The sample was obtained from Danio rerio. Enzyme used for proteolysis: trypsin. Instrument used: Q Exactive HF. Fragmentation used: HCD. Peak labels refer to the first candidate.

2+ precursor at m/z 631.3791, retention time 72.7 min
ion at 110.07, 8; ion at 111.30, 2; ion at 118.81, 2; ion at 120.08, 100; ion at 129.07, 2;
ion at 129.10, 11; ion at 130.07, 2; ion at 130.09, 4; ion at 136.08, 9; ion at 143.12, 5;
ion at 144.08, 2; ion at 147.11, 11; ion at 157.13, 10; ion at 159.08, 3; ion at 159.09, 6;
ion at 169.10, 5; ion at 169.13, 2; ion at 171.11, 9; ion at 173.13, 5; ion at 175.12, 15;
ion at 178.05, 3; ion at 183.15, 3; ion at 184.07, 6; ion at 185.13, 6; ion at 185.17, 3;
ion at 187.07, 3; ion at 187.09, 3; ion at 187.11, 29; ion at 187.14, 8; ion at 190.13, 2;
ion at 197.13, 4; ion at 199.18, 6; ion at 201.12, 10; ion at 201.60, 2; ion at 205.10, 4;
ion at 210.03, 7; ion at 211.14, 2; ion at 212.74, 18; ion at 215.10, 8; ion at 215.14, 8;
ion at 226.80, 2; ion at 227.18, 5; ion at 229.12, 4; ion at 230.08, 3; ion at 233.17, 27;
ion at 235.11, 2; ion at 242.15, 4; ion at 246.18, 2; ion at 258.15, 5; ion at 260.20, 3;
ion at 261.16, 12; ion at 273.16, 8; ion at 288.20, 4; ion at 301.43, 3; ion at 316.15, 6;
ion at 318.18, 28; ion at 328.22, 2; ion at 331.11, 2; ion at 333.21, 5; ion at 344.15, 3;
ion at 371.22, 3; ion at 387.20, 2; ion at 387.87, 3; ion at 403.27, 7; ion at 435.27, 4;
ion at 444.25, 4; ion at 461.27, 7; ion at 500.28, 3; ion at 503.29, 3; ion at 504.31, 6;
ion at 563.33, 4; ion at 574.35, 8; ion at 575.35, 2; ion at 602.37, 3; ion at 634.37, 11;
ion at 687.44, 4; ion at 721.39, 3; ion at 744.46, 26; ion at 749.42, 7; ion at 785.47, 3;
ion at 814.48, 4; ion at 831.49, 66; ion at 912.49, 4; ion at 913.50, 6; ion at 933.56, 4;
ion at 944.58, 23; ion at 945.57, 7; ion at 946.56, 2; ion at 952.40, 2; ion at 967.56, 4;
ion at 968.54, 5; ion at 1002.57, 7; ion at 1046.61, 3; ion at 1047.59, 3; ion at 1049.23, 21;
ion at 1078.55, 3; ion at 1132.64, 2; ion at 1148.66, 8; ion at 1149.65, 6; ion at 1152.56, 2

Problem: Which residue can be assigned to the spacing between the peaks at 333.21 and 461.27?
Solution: gap=128.06; residue=glutamine (Q); residue mass=128.06

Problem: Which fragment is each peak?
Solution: F immonium 120.08, y1-H2O 129.10, y1-NH3 130.09, a2 143.12, y1 147.11, internal-SV-H2O 169.10, b2 171.11, internal-IS-CO 173.13, internal-SV 187.11, internal-LI-CO 199.18, internal-IS 201.12, internal-GF 205.10, internal-LI 227.18, internal-FI-CO 233.17, internal-IQ 242.15, y2 246.18, internal-ISG 258.15, internal-FI 261.16, b3 318.18, y3 333.21, y4-NH3 444.25, y4 461.27, y5 574.35, y6 687.44, y7 744.46, y8 831.49, y9 944.58, y11 1148.66

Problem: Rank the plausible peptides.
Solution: LGFISGLIQSVK (0.99)

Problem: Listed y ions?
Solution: y1, y2, y3, y4, y5, y6, y7, y8, y9 and y11.

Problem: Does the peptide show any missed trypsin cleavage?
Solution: None.